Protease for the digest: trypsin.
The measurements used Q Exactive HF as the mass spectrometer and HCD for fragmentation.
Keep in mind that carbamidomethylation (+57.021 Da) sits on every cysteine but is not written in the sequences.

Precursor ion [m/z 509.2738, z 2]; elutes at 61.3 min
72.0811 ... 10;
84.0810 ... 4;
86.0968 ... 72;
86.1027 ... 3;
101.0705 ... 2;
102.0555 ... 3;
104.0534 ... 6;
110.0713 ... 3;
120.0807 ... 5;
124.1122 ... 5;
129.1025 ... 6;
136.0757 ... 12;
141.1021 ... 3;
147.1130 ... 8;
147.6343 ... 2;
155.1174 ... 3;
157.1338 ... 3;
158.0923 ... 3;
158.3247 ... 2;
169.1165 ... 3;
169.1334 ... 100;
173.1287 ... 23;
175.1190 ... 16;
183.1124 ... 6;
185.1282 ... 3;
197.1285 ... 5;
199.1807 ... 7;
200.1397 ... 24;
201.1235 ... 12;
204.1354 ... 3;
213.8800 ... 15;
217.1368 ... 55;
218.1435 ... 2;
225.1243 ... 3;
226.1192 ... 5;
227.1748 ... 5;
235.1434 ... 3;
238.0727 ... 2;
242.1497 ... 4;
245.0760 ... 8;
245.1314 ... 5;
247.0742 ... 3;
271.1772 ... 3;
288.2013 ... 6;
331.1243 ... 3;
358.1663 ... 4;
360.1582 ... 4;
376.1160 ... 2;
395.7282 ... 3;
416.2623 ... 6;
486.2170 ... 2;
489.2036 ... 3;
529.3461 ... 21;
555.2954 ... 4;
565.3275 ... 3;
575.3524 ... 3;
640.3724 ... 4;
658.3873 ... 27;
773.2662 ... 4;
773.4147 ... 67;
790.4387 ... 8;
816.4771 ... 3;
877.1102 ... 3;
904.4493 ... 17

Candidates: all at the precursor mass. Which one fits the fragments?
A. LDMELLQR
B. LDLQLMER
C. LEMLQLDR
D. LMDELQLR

D = LMDELQLR.

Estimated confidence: 99%
Peak identities: 86.0968 is L/I immonium | 101.0705 is Q immonium | 102.0555 is E immonium | 104.0534 is M immonium | 158.0923 is y1-NH3 | 175.1190 is y1 | 217.1368 is a2 | 242.1497 is internal-LQ | 245.0760 is internal-DE | 245.1314 is b2 | 247.0742 is internal-MD | 271.1772 is y2-NH3 | 288.2013 is y2 | 360.1582 is b3 | 376.1160 is internal-MDE | 416.2623 is y3 | 486.2170 is internal-DELQ | 489.2036 is b4 | 529.3461 is y4 | 640.3724 is y5-H2O | 658.3873 is y5 | 773.4147 is y6 | 904.4493 is y7